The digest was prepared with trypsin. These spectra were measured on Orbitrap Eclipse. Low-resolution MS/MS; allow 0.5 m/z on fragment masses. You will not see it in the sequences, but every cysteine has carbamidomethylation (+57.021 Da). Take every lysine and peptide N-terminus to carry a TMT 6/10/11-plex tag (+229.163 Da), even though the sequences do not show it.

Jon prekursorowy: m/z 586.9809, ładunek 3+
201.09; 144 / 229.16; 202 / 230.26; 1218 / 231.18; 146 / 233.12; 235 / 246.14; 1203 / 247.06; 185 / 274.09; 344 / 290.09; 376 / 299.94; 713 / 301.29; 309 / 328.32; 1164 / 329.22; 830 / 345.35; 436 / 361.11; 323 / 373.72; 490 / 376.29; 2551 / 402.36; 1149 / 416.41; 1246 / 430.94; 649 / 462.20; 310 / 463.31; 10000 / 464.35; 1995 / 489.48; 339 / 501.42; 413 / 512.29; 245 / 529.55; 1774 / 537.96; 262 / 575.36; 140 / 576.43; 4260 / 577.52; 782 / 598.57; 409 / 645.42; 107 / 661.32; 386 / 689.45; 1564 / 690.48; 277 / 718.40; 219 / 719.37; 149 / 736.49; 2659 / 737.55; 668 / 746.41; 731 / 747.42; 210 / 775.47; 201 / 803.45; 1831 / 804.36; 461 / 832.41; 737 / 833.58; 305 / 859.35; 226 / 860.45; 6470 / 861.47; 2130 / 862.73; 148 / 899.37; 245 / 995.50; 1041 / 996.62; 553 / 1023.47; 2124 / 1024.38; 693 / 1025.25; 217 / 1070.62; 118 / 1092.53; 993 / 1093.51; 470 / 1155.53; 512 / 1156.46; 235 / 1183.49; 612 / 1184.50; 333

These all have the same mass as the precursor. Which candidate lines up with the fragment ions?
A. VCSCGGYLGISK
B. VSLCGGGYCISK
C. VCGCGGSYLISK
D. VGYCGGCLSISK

Best fit: B

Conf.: confident, 99%
Peak identities: y1 at 376.29, y2 at 463.31, y3 at 576.43, y4 at 736.49, y5 at 899.37, y8 at 1070.62, b2 at 416.41, b3 at 529.55, b4 at 689.45, b5 at 746.41, b6 at 803.45, b6^2 at 402.36, b7 at 860.45, b7^2 at 430.94, b8 at 1023.47, b8^2 at 512.29, b9 at 1183.49, a1 at 301.29, a3 at 501.42, y7-H2O or a8 at 995.50, y2 M+1 at 464.35, y3 M+1 at 577.52, b4 M+1 at 690.48, y4 M+1 at 737.55, b5 M+1 at 747.42, b6 M+1 at 804.36, b7 M+1 at 861.47, b8 M+1 at 1024.38, b9 M+1 at 1184.50